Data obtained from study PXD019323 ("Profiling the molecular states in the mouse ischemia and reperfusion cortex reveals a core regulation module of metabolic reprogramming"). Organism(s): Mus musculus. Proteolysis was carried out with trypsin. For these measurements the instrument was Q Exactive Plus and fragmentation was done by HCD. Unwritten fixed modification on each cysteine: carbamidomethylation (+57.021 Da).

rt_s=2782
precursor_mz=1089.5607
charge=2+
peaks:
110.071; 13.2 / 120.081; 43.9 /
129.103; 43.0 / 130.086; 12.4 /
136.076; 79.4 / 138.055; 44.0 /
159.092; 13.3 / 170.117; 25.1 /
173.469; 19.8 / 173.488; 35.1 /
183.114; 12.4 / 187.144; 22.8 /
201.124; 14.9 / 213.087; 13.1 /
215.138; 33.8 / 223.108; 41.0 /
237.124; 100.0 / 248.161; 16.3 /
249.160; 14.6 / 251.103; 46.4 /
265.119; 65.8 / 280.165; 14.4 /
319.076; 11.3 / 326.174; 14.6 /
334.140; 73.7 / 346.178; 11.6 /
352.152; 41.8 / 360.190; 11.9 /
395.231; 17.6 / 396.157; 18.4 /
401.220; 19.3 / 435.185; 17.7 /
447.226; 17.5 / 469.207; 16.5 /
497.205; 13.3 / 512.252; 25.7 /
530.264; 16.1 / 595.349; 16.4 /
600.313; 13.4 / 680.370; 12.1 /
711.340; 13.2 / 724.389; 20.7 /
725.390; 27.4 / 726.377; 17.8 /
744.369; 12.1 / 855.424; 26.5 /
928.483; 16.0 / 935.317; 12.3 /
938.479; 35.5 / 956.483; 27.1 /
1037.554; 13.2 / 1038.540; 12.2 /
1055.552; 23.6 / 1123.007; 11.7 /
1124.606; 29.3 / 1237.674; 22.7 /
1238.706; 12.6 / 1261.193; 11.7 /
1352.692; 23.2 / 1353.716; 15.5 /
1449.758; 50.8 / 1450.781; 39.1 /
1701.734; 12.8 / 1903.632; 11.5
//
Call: TYSYLTPDLWK(+86.04)ETVFTK
Estimated confidence: 90%
Modified residues: hydroxyisobutyrylation on K11
Calculated monoisotopic mass: 2177.0932 Da
Share of listed intensity explained: 63%
Backbone bonds with an ion: 10 of 16
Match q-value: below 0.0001
Neutral mass: 2177.107 Da
Order not shown by the fragments: T1-Y2, Y4-T6, W10-K11, T13-V14, T16-K17
Assigned peaks:
ion	m/z
y2+ +TK	248.161
y3+ +F	395.231
y5+ +TV	595.349
y6+ +E	724.389
y8+ +WK(+86.04)	1124.606
y9+ +L	1237.674
y10+ +D	1352.692
y11+ +P	1449.758
y11++	725.390
b2+ +TY	265.119
b3+ +S	352.152
y1-H2O+	129.103
y1-NH3+	130.086
b3-H2O+	334.140
b4-H2O+	497.205
b6-H2O+	711.340
a2+	237.124
internal TV-H2O	183.114
internal LT-CO	187.144
internal TV	201.124
internal PD	213.087
internal LT	215.138
internal YS-CO	223.108
internal YS	251.103
internal PDL	326.174
internal WK(+86.04)	401.220
internal PDLW	512.252
internal WK(+86.04)E	530.264
internal PDLWK(+86.04)E	855.424
imm F	120.081
imm Y	136.076
imm W	159.092